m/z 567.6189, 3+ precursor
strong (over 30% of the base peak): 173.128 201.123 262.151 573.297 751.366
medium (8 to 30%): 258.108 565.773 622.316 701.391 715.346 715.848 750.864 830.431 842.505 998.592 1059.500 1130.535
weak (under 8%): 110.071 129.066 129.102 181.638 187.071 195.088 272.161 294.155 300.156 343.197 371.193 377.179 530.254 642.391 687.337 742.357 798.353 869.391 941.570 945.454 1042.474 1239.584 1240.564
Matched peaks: y2 at 262.151, y3 at 377.179, y5 at 573.297, y6 at 701.391, y7 at 830.431, y8 at 945.454, y9 at 1059.500, y9^2 at 530.254, y10 at 1130.535, y10^2 at 565.773, y11^2 at 622.316, y13^2 at 715.346, y14^2 at 750.864, b2 at 201.123, b3 at 272.161, y9-17 at 1042.474, y14-17^2 at 742.357, a2 at 173.128, internal AG at 129.066, internal GE at 187.071, internal AGE at 258.108, internal GEL at 300.156, internal LAGE at 371.193, y13^2 isotope at 715.848, y14^2 isotope at 751.366
Best hit: SLAGELANDEKPVDSR
Probability correct: 99%
Modifications: none; Elemental formula: C70H117N21O28; Calculated monoisotopic mass: 1699.8377 Da; Precursor mass error: -1.7 ppm; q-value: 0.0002; Source protein: Importin subunit beta-1 (KPNB1, Q9FJD4); Residues: 41-56; Measured neutral mass: 1699.835 Da

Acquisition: Material from Arabidopsis thaliana was analysed. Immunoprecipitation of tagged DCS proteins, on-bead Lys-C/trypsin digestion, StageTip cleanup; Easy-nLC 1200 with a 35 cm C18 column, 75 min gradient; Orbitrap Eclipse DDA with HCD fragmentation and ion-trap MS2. The sample: genotype: DCS2 overexpression (YFP tag); treatment: immunoprecipitation bait DCS2 (YFP tag). The enzyme used for digestion was trypsin. Note that fragmentation was by HCD.